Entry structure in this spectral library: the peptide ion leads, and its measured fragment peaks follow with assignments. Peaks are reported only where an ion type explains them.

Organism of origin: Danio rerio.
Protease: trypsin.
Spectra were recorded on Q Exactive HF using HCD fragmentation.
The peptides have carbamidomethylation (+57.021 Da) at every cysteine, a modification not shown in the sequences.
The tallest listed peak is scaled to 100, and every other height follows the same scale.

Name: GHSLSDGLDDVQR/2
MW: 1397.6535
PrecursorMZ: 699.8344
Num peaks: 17
167.093 20 a2
175.121 10 y1
195.088 100 b2
264.110 31 b3-H2O
282.120 39 b3
377.192 16 b4-H2O
402.247 20 y3
517.276 15 y4
597.265 11 b6
690.829 25 p-H2O(2+)
802.404 44 y7
917.433 20 y8
997.431 11 b10
1004.464 58 y9
1117.544 44 y10
1186.564 9 y11-H2O
1204.583 93 y11
Confidence: 99%

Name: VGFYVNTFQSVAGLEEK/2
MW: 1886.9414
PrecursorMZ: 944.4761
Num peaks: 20
147.112 8 y1
283.145 9 int FY-CO
304.165 47 b3
311.139 10 int FY
368.158 30 int GFY
405.197 13 y3
439.234 41 a4
467.230 40 b4
518.277 8 y4
575.304 38 y5
646.342 55 y6
745.414 10 y7
832.434 36 y8
960.492 25 y9
1107.563 44 y10
1208.610 36 y11
1305.640 16 y12-NH3
1322.656 100 y12
1421.737 43 y13
1584.806 10 y14
Confidence: 99%